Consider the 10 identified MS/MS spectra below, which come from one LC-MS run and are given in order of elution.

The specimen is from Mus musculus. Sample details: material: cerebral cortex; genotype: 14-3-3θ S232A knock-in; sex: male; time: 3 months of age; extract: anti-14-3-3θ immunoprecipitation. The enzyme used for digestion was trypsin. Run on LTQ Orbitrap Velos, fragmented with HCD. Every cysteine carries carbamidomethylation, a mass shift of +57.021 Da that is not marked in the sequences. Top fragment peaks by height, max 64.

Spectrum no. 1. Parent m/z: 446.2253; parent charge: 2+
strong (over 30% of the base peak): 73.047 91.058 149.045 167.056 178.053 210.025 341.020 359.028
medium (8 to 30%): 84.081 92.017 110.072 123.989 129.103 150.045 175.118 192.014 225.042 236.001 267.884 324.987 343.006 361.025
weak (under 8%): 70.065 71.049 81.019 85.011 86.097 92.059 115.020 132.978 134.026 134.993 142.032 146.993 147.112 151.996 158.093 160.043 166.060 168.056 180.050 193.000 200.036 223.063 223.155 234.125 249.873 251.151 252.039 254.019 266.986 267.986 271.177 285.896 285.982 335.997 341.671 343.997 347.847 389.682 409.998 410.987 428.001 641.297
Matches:
1) LHAEHER | strong
Explained intensity: 6%; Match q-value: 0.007
Annotated peaks: immonium L/I 86.097; immonium H 110.072; y1-NH3 158.093; y1 175.118; a2 223.155; b2 251.151; y6++ 389.682; y5 641.297

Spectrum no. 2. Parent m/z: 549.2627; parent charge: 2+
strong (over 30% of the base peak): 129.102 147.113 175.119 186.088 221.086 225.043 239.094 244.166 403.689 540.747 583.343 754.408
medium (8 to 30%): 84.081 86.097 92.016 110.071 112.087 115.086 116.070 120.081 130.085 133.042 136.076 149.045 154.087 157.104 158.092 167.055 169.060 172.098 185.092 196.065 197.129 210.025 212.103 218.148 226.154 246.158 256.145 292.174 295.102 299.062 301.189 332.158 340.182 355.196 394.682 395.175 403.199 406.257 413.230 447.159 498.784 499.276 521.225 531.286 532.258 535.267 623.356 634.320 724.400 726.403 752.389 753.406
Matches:
1) RNTYVCER | strong
Explained intensity: 16%; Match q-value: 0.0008
Annotated peaks: immonium R-NH3 112.087; immonium C(cam) 133.042; immonium Y 136.076; y1-NH3 158.092; y1 175.119; y3-NH3 447.159; b4 535.267; prec-NH3++ 540.747; b5 634.320

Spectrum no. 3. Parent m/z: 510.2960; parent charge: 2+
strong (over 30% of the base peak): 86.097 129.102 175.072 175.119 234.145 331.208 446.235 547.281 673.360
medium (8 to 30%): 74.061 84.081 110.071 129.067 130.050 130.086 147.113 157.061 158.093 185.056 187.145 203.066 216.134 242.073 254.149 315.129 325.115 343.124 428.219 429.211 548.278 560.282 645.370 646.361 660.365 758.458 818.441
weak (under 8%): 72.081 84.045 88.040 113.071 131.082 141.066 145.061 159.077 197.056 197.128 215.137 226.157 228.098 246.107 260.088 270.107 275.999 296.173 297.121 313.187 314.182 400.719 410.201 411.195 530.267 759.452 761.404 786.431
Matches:
1) RGTSTGIISK | strong
Explained intensity: 30%; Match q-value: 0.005
Annotated peaks: immonium T 74.061; immonium K-NH3 84.081; immonium L/I 86.097; y1-H2O 129.102; y1-NH3 130.086; y1 147.113; y2-H2O 216.134; int GTS-H2O 228.098; y2 234.145; int GTS 246.107; b6 560.282; a7 645.370; b7 673.360

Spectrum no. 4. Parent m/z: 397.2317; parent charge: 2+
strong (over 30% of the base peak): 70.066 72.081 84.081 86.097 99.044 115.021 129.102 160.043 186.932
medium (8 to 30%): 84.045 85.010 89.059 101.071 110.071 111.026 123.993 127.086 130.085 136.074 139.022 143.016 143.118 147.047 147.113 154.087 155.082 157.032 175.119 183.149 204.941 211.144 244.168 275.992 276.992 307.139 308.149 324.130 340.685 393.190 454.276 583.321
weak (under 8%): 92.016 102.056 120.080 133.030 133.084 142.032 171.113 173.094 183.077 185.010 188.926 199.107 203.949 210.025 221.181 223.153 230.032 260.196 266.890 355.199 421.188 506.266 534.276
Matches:
1) LPEGHLK | very strong
Explained intensity: 36%; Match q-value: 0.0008
Annotated peaks: immonium P 70.066; immonium E-H2O 84.045; immonium K-NH3 84.081; immonium L/I 86.097; immonium E 102.056; immonium H 110.071; y1-H2O 129.102; y1-NH3 130.085; y1 147.113; a2 183.149; b2 211.144; y2 260.196; int EGH 324.130; y6++ 340.685; int PEGH 421.188; y4 454.276; a5 506.266; b5 534.276; y5 583.321

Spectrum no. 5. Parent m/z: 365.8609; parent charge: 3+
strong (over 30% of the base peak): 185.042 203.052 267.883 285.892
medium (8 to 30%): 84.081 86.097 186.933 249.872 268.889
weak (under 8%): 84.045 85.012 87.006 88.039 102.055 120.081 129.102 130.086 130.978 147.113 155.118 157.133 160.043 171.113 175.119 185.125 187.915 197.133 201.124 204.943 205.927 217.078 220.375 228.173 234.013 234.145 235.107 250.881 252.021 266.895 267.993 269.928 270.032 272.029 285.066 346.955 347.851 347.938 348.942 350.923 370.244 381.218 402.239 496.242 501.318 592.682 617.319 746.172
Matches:
1) KVAAETDFSK | strong
Explained intensity: 11%; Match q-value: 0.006
Annotated peaks: immonium E-H2O 84.045; immonium K-NH3 84.081; immonium D 88.039; immonium E 102.055; immonium F 120.081; y1-H2O 129.102; y1-NH3 130.086; y1 147.113; b2 228.173; y2 234.145; b4 370.244; y3 381.218; y4 496.242

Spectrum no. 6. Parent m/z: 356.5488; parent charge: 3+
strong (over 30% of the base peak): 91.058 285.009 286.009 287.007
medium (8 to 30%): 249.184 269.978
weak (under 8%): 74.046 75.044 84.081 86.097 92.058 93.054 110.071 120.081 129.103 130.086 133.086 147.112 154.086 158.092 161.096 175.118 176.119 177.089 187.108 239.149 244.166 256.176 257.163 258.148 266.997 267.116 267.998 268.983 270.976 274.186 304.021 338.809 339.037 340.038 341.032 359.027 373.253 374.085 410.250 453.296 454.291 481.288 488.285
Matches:
1) VRPGAVDVVR | strong
Explained intensity: 10%; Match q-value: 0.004
Annotated peaks: b2-NH3++ 120.081; y1-NH3 158.092; y1 175.118; b2-NH3 239.149; b2 256.176; y2-NH3 257.163; y2 274.186; y3 373.253; b4 410.250; a5 453.296; a5 M+1 454.291; b5 481.288; y4 488.285

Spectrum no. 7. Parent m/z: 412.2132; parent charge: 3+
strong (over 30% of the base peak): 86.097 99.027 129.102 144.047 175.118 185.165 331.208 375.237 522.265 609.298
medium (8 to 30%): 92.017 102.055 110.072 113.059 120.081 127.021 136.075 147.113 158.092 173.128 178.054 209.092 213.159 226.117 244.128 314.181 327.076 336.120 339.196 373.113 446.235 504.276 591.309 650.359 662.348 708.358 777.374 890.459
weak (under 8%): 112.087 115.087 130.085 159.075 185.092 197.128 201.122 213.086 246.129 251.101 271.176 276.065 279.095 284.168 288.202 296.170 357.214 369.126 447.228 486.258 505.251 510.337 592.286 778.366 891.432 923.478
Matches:
1) VPDCIKPSYR | very strong
Explained intensity: 25%; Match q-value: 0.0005
Annotated peaks: immonium L/I 86.097; immonium R-NH3 112.087; immonium Y 136.075; y1-NH3 158.092; y1 175.118; b2 197.128; int PDC 373.113; y4 522.265; y5 650.359; y7 923.478

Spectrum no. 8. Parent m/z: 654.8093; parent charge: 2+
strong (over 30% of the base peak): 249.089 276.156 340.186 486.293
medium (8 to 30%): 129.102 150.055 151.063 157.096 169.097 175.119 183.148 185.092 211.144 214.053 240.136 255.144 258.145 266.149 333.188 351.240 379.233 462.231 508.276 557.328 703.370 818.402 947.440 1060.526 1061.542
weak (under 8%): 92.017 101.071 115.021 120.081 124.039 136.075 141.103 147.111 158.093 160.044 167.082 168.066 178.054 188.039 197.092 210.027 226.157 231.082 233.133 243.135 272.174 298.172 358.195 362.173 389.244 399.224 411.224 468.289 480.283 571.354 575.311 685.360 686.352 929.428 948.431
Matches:
1) TM(+15.99)LEDQLEGTR | very strong
Explained intensity: 30%; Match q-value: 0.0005
Annotated peaks: immonium Q 101.071; y1-NH3 158.093; y1 175.119; b2-CH4SO 185.092; b2-H2O 231.082; b2 249.089; b3-CH4SO 298.172; y3 333.188; b3 362.173; y4 462.231; y5 575.311; y6-H2O 685.360; y6-NH3 686.352; y6 703.370; y7 818.402; y8-H2O 929.428; y8 947.440; y8 M+1 948.431; y9 1060.526; y9 M+1 1061.542

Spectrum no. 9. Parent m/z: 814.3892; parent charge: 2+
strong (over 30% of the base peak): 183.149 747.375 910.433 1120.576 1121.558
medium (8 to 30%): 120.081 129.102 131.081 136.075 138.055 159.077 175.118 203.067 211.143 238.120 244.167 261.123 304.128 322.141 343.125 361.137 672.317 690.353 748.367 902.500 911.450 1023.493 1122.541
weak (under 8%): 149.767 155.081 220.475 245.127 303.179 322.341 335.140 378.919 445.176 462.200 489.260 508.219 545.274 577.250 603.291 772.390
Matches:
1) GTSDFPLYGGGSSVQR | very strong
Explained intensity: 66%; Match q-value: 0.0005
Annotated peaks: immonium F 120.081; a2 131.081; immonium Y 136.075; b2 159.077; y1 175.118; int PL-CO 183.149; int SD 203.067; int PL 211.143; int FP 245.127; y2 303.179; int YGGG 335.140; b4-H2O 343.125; b4 361.137; int PLYGGG 545.274; y7 690.353; y8 747.375; y8 M+1 748.367; y9 910.433; y9 M+1 911.450; y11 1120.576

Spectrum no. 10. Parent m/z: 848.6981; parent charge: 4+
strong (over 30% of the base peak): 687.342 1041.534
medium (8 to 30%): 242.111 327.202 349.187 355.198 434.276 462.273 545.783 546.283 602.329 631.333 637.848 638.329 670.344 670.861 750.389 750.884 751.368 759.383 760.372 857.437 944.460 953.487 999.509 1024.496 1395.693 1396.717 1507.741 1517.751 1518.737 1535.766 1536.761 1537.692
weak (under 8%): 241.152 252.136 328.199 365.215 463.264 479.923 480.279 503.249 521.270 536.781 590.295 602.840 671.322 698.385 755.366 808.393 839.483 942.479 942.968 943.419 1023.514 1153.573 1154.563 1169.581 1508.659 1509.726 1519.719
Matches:
1) RLNNLSPASHLASSSPPPGLPSGLPSGLPSGSPSR | strong
Explained intensity: 69%; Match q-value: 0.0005
Annotated peaks: int PSG 242.111; y5++ 252.136; int PPPG 349.187; int GLPS 355.198; int PPGL 365.215; int PPPGL 462.273; b4-H2O 480.279; y5 503.249; y11++ 521.270; b10-H2O++ 536.781; b10++ 545.783; b10++ M+1 546.283; y6 590.295; b11++ 602.329; b11++ M+1 602.840; b12++ 637.848; y7 687.342; b6 698.385; b15-H2O++ 759.383; b16-NH3++ 808.393; y9 857.437; b19++ 942.479; b19++ M+1 942.968; y10 944.460; b9 953.487; y11-H2O 1023.514; y11-NH3 1024.496; y11 1041.534; y12 1154.563; y15 1395.693; y15 M+1 1396.717; b15-H2O 1517.751; b15-NH3 1518.737; b15-NH3 M+1 1519.719; b15 1535.766; b15 M+1 1536.761